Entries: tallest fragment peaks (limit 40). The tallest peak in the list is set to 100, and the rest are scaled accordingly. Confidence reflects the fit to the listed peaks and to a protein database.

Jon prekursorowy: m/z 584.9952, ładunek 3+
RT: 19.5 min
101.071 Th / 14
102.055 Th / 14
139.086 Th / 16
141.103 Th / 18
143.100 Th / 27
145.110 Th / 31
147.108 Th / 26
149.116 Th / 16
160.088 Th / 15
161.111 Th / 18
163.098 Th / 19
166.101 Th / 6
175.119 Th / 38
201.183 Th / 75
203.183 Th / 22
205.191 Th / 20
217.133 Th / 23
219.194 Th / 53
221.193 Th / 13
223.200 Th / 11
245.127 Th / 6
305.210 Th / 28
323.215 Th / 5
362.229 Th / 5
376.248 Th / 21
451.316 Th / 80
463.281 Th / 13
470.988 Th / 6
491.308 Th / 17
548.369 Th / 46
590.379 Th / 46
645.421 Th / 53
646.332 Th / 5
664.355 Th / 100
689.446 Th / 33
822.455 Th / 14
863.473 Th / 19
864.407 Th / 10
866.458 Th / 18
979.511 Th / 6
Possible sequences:
* [+304.2054]-ASSNPFAEPPK[+304.2054] - 99%
Modified residues: an iTRAQ 8-plex tag on the N-terminus and an iTRAQ 8-plex tag on K11
Share of listed intensity explained: 36%
From protein: Reticulon (A0A3Q1F6M1)
Position in protein: 373-383
Observed mass: 1751.964 Da
Order not shown by the fragments: S3-N4, P5-A7
Marked peaks: b4 = 664.355, y1 = 451.316, y3 = 645.421, y2 = 548.369, cleaved tag = 305.210, b1 = 376.248, imm E = 102.055, b2 = 463.281, b7 = 979.511, y3^2 = 323.215

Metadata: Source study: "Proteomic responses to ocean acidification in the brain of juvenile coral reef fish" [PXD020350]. Sample origin: Acanthochromis polyacanthus. The sample: material: whole brain; time: juvenile, 5 weeks old; extract: protein, tryptic peptides, SCX fractionated; mixed channels: control and elevated CO2 (short-term, long-term, inter-generational) for sensitive and tolerant parental phenotypes. For digestion, trypsin was used. The instrument was Q Exactive HF.